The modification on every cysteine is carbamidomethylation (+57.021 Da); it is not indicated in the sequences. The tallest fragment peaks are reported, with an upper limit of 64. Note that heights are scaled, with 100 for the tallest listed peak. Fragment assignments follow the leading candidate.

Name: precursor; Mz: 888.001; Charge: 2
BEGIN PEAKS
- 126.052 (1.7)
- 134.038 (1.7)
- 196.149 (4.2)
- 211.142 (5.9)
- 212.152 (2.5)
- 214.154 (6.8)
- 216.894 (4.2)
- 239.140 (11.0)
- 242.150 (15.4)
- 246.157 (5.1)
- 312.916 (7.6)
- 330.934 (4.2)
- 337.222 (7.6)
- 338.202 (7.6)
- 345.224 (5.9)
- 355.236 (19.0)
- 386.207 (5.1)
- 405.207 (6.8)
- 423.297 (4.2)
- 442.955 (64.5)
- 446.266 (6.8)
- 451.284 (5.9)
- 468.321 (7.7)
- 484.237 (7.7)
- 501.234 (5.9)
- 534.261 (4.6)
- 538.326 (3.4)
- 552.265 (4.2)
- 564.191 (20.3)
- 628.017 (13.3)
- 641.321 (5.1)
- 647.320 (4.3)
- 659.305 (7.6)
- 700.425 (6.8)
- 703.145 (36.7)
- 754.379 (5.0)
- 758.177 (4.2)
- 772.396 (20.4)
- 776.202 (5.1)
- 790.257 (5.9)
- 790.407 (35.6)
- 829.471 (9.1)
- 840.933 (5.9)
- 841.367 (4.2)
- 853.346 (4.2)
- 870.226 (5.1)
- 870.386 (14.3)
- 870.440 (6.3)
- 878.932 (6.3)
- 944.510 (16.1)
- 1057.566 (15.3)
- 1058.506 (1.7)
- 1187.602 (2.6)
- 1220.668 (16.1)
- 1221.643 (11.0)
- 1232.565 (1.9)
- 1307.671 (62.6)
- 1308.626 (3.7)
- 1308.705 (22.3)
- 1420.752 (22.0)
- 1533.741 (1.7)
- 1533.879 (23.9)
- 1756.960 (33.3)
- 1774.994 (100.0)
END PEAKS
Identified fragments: 214.154 = a2 | 242.150 = b2 | 246.157 = y2 | 337.222 = b3-H2O | 338.202 = b3-NH3 | 345.224 = y3 | 355.236 = b3 | 451.284 = b4-NH3 | 468.321 = b4 | 538.326 = b5-NH3 | 700.425 = y6 | 829.471 = y7 | 944.510 = y8 | 1057.566 = b9-H2O | 1187.602 = b10-NH3 | 1220.668 = y10 | 1307.671 = y11 | 1420.752 = y12 | 1533.879 = y13 | 1774.994 = p
What it could be:
* QILISYLDEEILVAR | 0.99
Molecular formula: C81H135N19O25; Theoretical neutral mass: 1773.9877 Da; Bond coverage: 9 of 14; Residues whose order the peaks leave open: Q1-I2, Y6-L7, E10-L12, A14-R15

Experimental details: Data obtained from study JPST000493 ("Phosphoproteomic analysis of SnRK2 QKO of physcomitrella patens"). Conditions of this sample: organism: Physcomitrella patens. Enzyme used for proteolysis: trypsin. What were the spectra measured on? TripleTOF 5600.